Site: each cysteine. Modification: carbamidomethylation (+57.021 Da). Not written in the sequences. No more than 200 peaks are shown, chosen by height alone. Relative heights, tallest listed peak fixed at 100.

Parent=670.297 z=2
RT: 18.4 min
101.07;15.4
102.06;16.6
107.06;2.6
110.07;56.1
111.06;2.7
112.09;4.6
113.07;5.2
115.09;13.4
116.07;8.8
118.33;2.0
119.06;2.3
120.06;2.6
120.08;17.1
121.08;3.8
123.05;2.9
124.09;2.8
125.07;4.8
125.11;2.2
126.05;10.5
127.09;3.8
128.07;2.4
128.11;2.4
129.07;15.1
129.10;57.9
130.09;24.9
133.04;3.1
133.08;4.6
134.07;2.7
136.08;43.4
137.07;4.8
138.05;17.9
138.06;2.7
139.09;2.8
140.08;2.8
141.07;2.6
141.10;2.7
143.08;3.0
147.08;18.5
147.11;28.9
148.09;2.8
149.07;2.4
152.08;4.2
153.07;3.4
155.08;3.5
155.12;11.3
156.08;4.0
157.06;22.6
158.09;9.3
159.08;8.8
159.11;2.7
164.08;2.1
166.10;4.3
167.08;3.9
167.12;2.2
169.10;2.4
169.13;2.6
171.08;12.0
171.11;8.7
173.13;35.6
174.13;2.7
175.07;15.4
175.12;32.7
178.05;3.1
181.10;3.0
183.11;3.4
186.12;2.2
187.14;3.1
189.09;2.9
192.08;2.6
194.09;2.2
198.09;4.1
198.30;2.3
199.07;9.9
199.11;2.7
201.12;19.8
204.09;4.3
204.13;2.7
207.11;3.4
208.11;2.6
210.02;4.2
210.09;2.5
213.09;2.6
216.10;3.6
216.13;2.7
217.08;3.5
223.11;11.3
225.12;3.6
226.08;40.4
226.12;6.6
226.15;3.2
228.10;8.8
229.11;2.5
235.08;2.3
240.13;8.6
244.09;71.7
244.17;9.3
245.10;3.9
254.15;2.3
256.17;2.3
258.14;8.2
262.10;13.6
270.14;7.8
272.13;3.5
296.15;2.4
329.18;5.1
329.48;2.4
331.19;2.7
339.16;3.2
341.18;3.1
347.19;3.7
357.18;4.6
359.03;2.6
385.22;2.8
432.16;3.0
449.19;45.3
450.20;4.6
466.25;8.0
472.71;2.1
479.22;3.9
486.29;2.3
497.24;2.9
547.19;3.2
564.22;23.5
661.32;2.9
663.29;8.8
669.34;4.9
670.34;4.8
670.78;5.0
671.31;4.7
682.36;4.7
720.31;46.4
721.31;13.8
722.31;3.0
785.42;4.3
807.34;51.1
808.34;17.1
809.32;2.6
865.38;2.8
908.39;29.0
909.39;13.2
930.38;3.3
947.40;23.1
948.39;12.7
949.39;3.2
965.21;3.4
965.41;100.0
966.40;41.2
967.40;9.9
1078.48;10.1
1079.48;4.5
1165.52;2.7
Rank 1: SSSLGTSGVDCNR
Estimated probability: 0.99
Elemental formula: C50H86N18O23S
Calculated mass: 1338.5834 Da
Explained intensity: 53%
Cleavages seen: 10 of 12
Protein: Basic helix-loop-helix ARNT-like protein 1 (BMAL1, O00327)
Protein's organism: Homo sapiens
Precursor neutral mass: 1338.579 Da
Cleavage: one end was not made by the enzyme
Explained peaks: 175.12 (y1+), 449.19 (y3+), 564.22 (y4+), 663.29 (y5+), 720.31 (y6+), 807.34 (y7+), 908.39 (y8+), 965.41 (y9+), 1078.48 (y10+), 1165.52 (y11+), 175.07 (b2+), 262.10 (b3+), 158.09 (y1-NH3+), 272.13 (y2-NH3+), 432.16 (y3-NH3+), 547.19 (y4-NH3+), 947.40 (y9-H2O+), 948.39 (y9-NH3+), 157.06 (b2-H2O+), 244.09 (b3-H2O+), 357.18 (b4-H2O+), 147.08 (a2+), 141.07 (int. GT-H2O), 159.08 (int. GT), 171.08 (int. TS-H2O), 171.11 (int. LG), 173.13 (int. SL-CO), 183.11 (int. SL-H2O), 189.09 (int. TS), 201.12 (int. SL), 240.13 (int. SLG-H2O), 258.14 (int. SLG), 112.09 (R-NH3 immonium), 133.04 (C(cam) immonium), 174.13 (int. SL-CO isotope), 245.10 (b3-H2O+ isotope), 450.20 (y3+ isotope), 721.31 (y6+ isotope), 722.31 (y6+ 2nd isotope), 808.34 (y7+ isotope), 909.39 (y8+ isotope), 949.39 (y9-NH3+ isotope), 966.40 (y9+ isotope), 967.40 (y9+ 2nd isotope), 1079.48 (y10+ isotope)

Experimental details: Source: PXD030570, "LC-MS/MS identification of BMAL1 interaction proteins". The analysed material came from Homo sapiens. Protease used: trypsin. Instrument = Q Exactive; fragmentation = HCD.